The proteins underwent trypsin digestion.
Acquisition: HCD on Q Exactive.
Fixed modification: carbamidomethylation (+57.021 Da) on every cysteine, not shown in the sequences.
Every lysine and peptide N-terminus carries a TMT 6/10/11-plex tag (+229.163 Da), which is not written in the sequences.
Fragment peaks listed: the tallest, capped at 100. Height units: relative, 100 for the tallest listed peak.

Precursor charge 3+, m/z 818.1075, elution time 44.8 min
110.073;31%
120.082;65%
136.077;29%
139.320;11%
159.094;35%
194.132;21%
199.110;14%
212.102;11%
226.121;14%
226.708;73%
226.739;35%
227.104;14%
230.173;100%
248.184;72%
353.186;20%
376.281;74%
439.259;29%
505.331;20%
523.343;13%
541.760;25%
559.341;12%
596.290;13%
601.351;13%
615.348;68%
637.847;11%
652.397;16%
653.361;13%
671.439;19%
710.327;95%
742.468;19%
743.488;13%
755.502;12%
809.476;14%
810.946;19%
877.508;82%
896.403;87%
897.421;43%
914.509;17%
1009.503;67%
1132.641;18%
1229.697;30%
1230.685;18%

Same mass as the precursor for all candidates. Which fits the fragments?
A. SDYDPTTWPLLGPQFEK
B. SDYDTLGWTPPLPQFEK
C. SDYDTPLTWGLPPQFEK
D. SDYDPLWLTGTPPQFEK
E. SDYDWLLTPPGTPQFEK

The answer is E, SDYDWLLTPPGTPQFEK.

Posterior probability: 99%
Assignments: Imm-F = 120.082 | Imm-Y = 136.077 | Imm-W = 159.094 | int. TP = 199.110 | int. PQ = 226.121 | whole tag = 230.173 | int. TPPG = 353.186 | y1 = 376.281 | y5++ = 439.259 | y2 = 505.331 | y9++ = 615.348 | y3 = 652.397 | b4 = 710.327 | y5 = 877.508 | b5 = 896.403 | b5 13C = 897.421 | b6 = 1009.503 | y8 = 1132.641 | y9 = 1229.697 | y9 13C = 1230.685